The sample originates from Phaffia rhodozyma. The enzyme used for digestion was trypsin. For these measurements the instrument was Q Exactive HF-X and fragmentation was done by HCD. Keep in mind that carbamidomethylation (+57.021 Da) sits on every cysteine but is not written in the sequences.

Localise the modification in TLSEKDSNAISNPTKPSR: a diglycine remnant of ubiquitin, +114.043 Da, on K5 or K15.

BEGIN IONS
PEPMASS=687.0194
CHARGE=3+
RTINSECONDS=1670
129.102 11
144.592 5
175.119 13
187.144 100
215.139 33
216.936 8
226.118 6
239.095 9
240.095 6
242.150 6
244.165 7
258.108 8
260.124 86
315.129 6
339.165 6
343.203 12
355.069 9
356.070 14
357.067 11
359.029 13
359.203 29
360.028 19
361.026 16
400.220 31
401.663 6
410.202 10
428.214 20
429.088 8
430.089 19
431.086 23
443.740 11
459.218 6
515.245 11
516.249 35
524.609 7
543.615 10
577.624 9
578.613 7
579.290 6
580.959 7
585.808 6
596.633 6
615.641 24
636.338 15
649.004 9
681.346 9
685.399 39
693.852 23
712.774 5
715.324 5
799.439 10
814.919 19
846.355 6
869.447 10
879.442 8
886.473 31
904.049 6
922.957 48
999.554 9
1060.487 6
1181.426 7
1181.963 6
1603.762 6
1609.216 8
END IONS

With the modification on K5 there is a fit to y6 at 685.399, y13++ at 693.852 and y8 at 886.473; with it on K15 there is not. Assigned site K5: TLSEK[GG]DSNAISNPTKPSR.

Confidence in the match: confident
Fragment ions: 187.144: a2, 922.957: y16++, 685.399: y6, 215.139: b2, 886.473: y8, 400.220: y7++, 359.203: y3, 615.641: y16+++, 693.852: y13++, 814.919: y14++, 636.338: y12++, 175.119: y1, 343.203: y6++, 443.740: y8++, 799.439: y7, 869.447: y8-NH3, 999.554: y9, 681.346: precursor-NH3+++, 879.442: y15++, 459.218: int SEK[GG], 1060.487: b9